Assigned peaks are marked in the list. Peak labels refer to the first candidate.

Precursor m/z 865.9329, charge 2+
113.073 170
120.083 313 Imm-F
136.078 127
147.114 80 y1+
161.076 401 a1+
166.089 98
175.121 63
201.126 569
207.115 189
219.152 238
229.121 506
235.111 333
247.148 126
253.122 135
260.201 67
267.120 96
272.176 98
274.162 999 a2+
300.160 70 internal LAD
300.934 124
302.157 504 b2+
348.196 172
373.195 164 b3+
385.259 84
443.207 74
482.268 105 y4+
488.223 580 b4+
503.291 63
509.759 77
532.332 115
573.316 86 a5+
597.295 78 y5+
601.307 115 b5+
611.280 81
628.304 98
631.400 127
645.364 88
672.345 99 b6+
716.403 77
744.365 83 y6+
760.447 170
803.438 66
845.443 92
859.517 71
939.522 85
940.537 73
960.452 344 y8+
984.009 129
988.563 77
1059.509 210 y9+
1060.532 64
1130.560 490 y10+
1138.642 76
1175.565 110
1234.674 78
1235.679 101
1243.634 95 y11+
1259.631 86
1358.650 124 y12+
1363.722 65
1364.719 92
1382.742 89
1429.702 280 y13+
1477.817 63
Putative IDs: {"[Carbamidomethyl]-MLADIAVTDFDTFSK": 0.65, "M[Carbamidomethyl]LADIAVTDFDTFSK": 0.05}
The doubt is over which residue is modified.
Observed mass: 1729.851 Da

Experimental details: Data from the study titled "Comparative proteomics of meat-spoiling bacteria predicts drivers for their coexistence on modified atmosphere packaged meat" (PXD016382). The sample: material: bacterial cells; medium: meat simulation medium; time: exponential growth phase. The proteins underwent trypsin digestion. Which instrument and fragmentation? Q Exactive HF-X and HCD.